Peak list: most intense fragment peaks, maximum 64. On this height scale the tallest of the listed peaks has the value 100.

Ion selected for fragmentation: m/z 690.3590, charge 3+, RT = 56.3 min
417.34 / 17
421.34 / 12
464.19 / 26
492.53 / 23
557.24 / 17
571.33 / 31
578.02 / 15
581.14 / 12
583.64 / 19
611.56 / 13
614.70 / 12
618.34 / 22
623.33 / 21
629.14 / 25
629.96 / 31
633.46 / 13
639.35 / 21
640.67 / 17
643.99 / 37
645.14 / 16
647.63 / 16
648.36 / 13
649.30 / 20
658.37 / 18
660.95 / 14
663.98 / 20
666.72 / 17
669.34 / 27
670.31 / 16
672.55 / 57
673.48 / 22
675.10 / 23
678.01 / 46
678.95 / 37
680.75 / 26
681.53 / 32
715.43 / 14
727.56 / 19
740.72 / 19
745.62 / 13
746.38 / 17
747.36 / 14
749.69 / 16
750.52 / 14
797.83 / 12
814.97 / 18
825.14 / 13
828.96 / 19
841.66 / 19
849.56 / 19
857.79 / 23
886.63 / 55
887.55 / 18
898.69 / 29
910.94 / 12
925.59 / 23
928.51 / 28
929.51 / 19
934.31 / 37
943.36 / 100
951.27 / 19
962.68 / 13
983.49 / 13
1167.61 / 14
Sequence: AILDGTGDREISTTM(+15.99)AFVR - 0.99
PTMs: oxidation on M15
Precursor error: +14.1 ppm
Share of listed intensity explained: 24%
Bonds covered: 8 of 18
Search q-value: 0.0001
Observed mass: 2068.055 Da
Stretches of unproven order: A1-I2, G5-D8, R9-I11, S12-T14, M15-A16, V18-R19
Fragment ions: 943.36 -> y17++, 886.63 -> y16++, 571.33 -> b6 or b11++, 898.69 -> b17++, 928.51 -> y8, 639.35 -> y5, 663.98 -> y11++, 828.96 -> y15++, 929.51 -> y8 M+1, 825.14 -> b16++, 421.34 -> y3

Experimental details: The protein sample was treated with trypsin for digestion. Fragment spectra were generated by CID and measured on Orbitrap Fusion. Fragment tolerance: 0.5 m/z.